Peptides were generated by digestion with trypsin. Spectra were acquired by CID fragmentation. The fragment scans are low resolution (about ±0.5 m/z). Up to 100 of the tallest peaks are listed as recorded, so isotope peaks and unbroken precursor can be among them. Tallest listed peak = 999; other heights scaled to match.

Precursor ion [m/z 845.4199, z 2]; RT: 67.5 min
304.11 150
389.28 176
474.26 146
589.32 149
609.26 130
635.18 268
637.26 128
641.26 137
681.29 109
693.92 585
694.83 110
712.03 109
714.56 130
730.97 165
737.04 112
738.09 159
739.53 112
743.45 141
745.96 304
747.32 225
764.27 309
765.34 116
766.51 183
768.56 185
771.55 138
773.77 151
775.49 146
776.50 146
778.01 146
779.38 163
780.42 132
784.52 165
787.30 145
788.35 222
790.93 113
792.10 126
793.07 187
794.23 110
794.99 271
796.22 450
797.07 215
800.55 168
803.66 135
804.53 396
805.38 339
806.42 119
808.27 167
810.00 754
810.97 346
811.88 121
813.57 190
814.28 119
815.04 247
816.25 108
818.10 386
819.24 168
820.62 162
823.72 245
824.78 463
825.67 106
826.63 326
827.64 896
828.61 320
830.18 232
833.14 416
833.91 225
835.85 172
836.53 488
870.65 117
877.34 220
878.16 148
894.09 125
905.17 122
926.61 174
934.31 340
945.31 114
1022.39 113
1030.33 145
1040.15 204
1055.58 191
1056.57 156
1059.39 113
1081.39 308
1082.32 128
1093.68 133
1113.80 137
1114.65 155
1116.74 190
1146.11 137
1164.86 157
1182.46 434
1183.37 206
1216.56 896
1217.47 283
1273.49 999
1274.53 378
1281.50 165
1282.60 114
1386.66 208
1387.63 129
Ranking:
- FGVLGPELLEGSNDDK, probability 99%
Mods: none
Elemental formula: C74H116N18O27
Theoretical neutral mass: 1688.8257 Da
Matched intensity: 29%
Matched peaks:
- 635.18: y(6)
- 764.27: y(7)
- 877.34: y(8)
- 1216.56: y(11)
- 1273.49: y(12)
- 637.26: y(12)²⁺
- 1386.66: y(13)
- 693.92: y(13)²⁺
- 743.45: y(14)²⁺
- 304.11: b(3)
- 474.26: b(5)
- 813.57: b(8)
- 926.61: b(9)
- 1055.58: b(10)
- 389.28: a(4)
- 836.53: precursor-H2O²⁺
- 765.34: y(7)+i
- 878.16: y(8)+i
- 1056.57: b(10)+i
- 1217.47: y(11)+i
- 1274.53: y(12)+i
- 1387.63: y(13)+i